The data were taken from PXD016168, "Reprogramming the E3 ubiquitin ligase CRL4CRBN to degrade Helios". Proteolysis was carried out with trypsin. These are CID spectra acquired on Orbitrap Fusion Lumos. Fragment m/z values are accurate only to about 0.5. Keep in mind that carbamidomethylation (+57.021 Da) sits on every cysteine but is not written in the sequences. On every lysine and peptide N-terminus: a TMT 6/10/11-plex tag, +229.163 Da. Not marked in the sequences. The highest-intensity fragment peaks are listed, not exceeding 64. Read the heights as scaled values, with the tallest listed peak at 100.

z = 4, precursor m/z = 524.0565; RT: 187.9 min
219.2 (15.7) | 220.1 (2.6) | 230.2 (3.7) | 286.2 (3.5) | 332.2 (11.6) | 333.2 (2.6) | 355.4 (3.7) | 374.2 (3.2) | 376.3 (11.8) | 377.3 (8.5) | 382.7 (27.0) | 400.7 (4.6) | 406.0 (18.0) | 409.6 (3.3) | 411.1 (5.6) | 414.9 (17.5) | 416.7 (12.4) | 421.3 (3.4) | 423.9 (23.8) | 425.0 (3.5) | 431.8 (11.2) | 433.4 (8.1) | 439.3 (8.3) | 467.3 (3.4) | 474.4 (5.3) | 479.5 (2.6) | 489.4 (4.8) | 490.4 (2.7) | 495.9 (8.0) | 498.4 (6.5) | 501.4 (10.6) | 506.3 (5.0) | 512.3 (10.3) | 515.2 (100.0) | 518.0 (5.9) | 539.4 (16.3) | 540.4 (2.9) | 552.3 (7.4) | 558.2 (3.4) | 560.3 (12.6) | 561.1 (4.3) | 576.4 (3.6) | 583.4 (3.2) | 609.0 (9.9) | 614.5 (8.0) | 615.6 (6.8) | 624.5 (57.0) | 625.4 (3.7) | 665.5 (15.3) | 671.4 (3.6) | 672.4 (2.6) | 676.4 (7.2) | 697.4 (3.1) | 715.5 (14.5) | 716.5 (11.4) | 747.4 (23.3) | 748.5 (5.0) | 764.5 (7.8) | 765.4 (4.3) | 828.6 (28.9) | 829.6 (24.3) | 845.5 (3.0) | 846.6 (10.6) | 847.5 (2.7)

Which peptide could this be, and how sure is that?
LFADAVQELLPQYK (very high, 99%)

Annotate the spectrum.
{"376.3": "y1", "382.7": "y4(2+)", "439.3": "y5(2+)", "539.4": "y2", "540.4": "y2 iso1", "560.3": "y7(2+)", "609.0": "b9(2+)", "624.5": "y8(2+)", "676.4": "b4", "747.4": "b5", "748.5": "b5 iso1", "764.5": "y4", "765.4": "y4 iso1", "828.6": "b6-18", "846.6": "b6", "847.5": "b6 iso1"}

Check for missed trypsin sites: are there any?
Count: 0.

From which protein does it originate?
DNA replication licensing factor MCM7 (MCM7, P33993), residues 76 to 89.

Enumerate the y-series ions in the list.
y1, y2, y4, y5, y7 and y8.

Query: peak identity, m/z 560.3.
The ion observed at m/z 560.3 is y7(2+). It represents the last 7 residues (ELLPQYK), charge 2+.